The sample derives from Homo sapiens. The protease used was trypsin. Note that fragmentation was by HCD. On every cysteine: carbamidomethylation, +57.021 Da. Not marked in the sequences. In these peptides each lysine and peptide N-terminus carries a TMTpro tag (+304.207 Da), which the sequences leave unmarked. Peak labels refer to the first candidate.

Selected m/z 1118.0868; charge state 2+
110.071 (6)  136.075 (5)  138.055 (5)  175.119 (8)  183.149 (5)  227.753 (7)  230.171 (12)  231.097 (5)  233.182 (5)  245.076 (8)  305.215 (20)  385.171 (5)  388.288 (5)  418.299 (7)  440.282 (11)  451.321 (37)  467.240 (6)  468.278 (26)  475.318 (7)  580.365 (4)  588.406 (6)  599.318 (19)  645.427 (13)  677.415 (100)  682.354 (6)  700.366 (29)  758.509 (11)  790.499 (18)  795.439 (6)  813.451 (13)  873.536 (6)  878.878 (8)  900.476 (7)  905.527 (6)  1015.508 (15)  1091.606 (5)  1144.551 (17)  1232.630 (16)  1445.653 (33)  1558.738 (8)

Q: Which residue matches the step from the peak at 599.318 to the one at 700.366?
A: With a residue mass of 101.048, threonine (T) matches the gap of 101.048.

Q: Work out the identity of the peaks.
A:
- y1, 451.321
- y2, 580.365
- y3, 677.415
- y4, 790.499
- y5, 905.527
- y6, 1091.606
- b1, 468.278
- b2, 599.318
- b3, 700.366
- b4, 813.451
- b5, 900.476
- b6, 1015.508
- b7, 1144.551
- b9, 1445.653
- b10, 1558.738
- b3-18, 682.354
- b4-18, 795.439
- a1, 440.282
- DE internal, 245.076
- immonium Y, 136.075
- tag ion, 305.215

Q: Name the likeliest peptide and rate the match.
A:
#1 YMTISDEWDIPEK 0.90

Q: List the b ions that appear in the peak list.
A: b1, b2, b3, b4, b5, b6, b7, b9 and b10.

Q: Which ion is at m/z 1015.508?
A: The peak at m/z 1015.508 is b6: the first 6 residues (YMTISD), charge 1+.